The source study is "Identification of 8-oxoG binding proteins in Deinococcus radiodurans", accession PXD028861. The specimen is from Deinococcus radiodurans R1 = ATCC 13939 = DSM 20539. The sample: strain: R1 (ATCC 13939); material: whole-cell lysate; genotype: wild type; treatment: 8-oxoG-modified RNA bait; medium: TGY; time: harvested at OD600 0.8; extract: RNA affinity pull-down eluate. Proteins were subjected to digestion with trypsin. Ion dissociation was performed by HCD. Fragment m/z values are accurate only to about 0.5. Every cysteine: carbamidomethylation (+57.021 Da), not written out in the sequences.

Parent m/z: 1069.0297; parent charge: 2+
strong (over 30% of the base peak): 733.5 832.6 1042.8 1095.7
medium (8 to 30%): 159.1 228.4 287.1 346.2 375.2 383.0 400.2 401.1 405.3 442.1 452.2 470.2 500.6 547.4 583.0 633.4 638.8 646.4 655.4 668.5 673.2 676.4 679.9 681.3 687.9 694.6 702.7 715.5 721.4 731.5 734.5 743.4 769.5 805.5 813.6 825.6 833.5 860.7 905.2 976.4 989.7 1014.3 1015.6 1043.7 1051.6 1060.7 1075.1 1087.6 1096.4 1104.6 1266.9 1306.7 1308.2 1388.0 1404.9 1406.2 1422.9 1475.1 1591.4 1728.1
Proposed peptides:
  SNQGTNLDQHPIVSVGDEVK (0.90)
Molecular formula: C89H145N27O34 | Calculated mass: 2136.0447 Da | Error: +0.1 ppm | Share of listed intensity explained: 36% | Bonds covered: 8 of 19
Interpreted peaks:
y3 375.2
y5 547.4
y6 646.4
b7 715.5
y7 733.5
y7 iso1 734.5
b8-17 813.6
y15^2 825.6
y8 832.6
y8 iso1 833.5
y10 1042.8
y10 iso1 1043.7
b10 1095.7
b13 or y13-18 1404.9
y13 1422.9